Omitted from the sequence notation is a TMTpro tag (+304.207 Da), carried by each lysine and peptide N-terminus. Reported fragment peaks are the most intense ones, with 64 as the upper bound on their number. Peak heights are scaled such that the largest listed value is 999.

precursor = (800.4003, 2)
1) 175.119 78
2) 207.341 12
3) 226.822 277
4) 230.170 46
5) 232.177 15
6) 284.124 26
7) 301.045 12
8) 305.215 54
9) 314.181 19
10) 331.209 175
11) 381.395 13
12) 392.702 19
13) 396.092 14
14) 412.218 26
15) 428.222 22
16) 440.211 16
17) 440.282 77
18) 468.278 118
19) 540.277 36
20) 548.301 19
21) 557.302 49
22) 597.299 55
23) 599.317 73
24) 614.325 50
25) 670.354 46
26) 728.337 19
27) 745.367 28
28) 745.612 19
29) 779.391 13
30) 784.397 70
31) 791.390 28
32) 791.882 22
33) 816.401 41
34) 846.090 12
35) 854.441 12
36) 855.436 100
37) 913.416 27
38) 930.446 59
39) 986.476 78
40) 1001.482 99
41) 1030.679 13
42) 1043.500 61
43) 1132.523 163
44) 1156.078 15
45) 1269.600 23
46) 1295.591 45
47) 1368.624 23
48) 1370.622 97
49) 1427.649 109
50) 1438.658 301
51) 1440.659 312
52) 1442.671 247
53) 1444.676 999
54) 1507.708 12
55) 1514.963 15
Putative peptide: YMANAMGPEGVR
Reliability: 99%
PTMs: only the fixed ones | Calculated mass: 1598.7870 Da | Precursor error: -0.6 ppm | Intensity explained: 38% | Cleavages seen: 9 of 11 | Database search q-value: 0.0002 | Precursor neutral mass: 1598.786 Da
Labelled peaks:
- y1, 175.119
- int(GPE), 284.124
- tag ion, 305.215
- y3-NH3, 314.181
- y3, 331.209
- a1, 440.282
- b1, 468.278
- y5-NH3, 540.277
- y5, 557.302
- y6-NH3, 597.299
- b2, 599.317
- y6, 614.325
- b3, 670.354
- y7-NH3, 728.337
- y7, 745.367
- b4, 784.397
- p-H2O^2, 791.390
- p-NH3^2, 791.882
- y8, 816.401
- b5, 855.436
- y9-NH3, 913.416
- y9, 930.446
- b6, 986.476
- y10, 1001.482
- b7, 1043.500
- y11, 1132.523
- b9, 1269.600

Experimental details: Digestion: trypsin. What were the spectra measured on? Orbitrap Fusion Lumos.